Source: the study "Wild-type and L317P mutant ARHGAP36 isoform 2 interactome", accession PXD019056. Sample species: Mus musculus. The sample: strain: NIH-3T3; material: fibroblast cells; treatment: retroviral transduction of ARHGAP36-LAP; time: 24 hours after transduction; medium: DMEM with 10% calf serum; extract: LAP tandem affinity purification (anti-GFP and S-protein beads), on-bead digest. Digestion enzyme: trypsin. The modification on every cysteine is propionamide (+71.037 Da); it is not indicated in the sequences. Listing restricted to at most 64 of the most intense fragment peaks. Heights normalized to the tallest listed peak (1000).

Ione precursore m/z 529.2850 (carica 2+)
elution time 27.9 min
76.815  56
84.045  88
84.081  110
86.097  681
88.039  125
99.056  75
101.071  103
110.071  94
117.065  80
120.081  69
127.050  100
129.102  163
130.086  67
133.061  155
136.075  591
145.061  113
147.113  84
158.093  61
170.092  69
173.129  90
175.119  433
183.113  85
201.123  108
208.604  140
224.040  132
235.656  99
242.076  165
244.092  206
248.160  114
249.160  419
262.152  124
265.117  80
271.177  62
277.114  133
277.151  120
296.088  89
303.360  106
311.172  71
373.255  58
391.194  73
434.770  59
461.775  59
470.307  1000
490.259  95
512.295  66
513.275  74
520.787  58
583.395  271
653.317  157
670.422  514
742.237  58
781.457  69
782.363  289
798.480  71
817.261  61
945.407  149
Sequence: GSDQSLPVVR
P(correct): 99%
Chemical formula: C44H76N14O16
Theoretical neutral mass: 1056.5564 Da
Precursor error: -0.9 ppm
Bonds covered: 7 of 9
Protein match: Probable ATP-dependent RNA helicase DDX28 (Ddx28, Q9CWT6)
Organism: Mus musculus
Neutral mass: 1056.555 Da
Explained peaks:
175.119,y1 +R
373.255,y3 +VV
470.307,y4 +P
583.395,y5 +L
670.422,y6 +S
798.480,y7 +Q
145.061,b2 +GS
158.093,y1-17
781.457,y7-17
127.050,b2-18
242.076,b3-18
117.065,a2
173.129,internal-SL-28
183.113,internal-SL-18
201.123,internal-SL
244.092,internal-DQ
84.045,immonium Q-17
86.097,immonium L/I
88.039,immonium D
101.071,immonium Q